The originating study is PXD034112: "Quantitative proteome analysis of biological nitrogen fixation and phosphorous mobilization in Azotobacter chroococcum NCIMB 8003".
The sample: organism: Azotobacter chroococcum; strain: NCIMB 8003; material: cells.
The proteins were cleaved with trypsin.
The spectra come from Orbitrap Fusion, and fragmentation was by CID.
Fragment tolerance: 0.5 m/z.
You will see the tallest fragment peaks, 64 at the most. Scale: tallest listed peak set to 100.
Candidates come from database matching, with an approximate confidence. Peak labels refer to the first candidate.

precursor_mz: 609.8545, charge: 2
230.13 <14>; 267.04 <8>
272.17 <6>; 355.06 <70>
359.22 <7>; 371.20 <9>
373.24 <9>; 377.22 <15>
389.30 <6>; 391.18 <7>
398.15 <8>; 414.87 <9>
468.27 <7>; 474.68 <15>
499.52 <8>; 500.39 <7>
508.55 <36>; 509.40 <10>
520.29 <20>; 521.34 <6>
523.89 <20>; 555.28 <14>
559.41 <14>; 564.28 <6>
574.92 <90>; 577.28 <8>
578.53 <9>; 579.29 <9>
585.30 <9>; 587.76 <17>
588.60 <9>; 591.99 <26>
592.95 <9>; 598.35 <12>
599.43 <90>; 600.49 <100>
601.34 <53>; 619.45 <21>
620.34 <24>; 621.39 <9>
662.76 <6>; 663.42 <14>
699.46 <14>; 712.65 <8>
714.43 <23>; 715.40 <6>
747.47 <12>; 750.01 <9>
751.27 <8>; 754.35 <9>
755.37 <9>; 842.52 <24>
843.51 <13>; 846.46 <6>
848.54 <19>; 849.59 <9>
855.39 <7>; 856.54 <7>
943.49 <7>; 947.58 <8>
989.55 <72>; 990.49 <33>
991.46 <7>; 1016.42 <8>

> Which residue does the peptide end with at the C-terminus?
Arginine, symbol R.

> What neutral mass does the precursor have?
First m/z − 1.00728, then × 2: 1217.694 Da.

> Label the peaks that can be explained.
y3 = 389.30 | y5 = 599.43 | y6 = 714.43 | y7 = 842.52 | y8 = 989.55 | y9^2 = 559.41 | b2 = 230.13 | b3 = 377.22 | b5 = 620.34 | b8 = 943.49 | b3-H2O = 359.22 | b6-H2O = 699.46 | parent-H2O^2 = 600.49 | b5+i = 621.39 | y6+i = 715.40 | y7+i = 843.51 | y8+i = 990.49

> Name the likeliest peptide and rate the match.
TKFQDPIITR (secure, 99%)

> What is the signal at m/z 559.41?
The peak at m/z 559.41 is y9^2: the last 9 residues (KFQDPIITR), charge 2+.

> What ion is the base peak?
mz=600.49; ion=parent-H2O^2; description=the whole peptide after loss of water

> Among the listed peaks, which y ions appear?
y3, y5, y6, y7, y8 and y9.

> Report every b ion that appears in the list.
b2, b3, b5 and b8.